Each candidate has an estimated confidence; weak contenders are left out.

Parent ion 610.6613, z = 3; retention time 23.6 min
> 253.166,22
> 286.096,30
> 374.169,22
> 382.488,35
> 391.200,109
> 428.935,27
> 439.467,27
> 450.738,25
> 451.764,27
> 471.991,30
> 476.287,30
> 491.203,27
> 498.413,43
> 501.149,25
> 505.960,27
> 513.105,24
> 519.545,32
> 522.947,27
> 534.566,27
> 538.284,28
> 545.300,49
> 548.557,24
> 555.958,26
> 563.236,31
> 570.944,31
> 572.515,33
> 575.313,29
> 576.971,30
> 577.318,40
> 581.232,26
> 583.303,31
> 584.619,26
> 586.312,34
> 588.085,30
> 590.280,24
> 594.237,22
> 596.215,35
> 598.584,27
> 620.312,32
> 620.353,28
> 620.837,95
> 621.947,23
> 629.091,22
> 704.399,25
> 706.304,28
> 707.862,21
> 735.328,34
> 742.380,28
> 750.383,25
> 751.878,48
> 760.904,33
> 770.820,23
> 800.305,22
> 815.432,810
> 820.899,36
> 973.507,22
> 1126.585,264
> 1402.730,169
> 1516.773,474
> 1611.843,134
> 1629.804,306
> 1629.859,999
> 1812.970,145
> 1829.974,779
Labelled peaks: y(10) 1126.59; y(12) 1402.73; y(13) 1516.77; y(14) 1629.86; y(14) 2+ 815.43; b(6) 704.40; y(13)-NH3 2+ 750.38; y(14)-H2O 1611.84; precursor 1829.97; int. INY 391.20
ID: TVINYLPEKDRPAGEK [good]
Formula: C81H132N22O26
Matched intensity: 65%
Bonds covered: 4 of 15
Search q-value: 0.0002

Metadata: The material is from Caulobacter vibrioides NA1000. Recorded for this sample: strain: NA1000; medium: PYE. The proteins were cleaved with trypsin. Tandem mass spectra were obtained on timsTOF Pro.